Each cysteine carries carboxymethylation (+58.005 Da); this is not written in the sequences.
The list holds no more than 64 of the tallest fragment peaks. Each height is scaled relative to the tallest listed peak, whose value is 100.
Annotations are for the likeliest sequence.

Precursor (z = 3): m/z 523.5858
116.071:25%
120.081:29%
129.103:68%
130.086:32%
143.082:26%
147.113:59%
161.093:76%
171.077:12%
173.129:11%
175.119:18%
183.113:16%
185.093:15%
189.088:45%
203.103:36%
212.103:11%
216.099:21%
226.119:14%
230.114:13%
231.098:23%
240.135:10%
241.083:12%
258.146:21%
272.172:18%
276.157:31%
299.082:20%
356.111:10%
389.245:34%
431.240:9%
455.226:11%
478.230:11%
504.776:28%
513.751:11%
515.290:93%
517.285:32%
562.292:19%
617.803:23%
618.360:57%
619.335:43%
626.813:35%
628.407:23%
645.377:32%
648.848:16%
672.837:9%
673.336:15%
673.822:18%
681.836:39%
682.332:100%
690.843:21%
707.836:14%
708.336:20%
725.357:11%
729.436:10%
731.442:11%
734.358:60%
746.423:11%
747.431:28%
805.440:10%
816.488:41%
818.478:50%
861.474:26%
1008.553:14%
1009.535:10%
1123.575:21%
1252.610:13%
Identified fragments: y1 at 147.113 | y2 at 276.157 | y3 at 389.245 | y5 at 619.335 | y6 at 747.431 | y7 at 861.474 | y7²⁺ at 431.240 | y8 at 1008.553 | y8²⁺ at 504.776 | y9 at 1123.575 | y9²⁺ at 562.292 | y10 at 1252.610 | y10²⁺ at 626.813 | y11²⁺ at 690.843 | y12²⁺ at 734.358 | b2 at 189.088 | y1-H2O at 129.103 | y1-NH3 at 130.086 | y2-H2O at 258.146 | y10-H2O²⁺ at 617.803 | y11-H2O²⁺ at 681.836 | y11-NH3²⁺ at 682.332 | y12-H2O²⁺ at 725.357 | b2-H2O at 171.077 | a2 at 161.093 | internal TE-CO at 203.103 | internal SQ at 216.099 | internal TE at 231.098 | imm. F at 120.081
Candidates:
1. TSQEDFNKTELEK	99%
Modifications: none | Chemical formula: C66H105N17O27 | Theoretical neutral mass: 1567.7366 Da | Share of listed intensity explained: 58% | Cleavages seen: 11 of 12 | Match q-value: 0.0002 | Protein's organism: Homo sapiens | Neutral mass: 1567.736 Da | Order not fixed by the main ion series: T9-E10

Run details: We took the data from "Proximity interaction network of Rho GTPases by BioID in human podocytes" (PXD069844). The biological material was derived from Homo sapiens. Sample conditions: material: immortalized podocytes, streptavidin pulldown; treatment: BioID bait Rac1; genotype: wild type. Digestion was done with trypsin. Instrument: Orbitrap Fusion.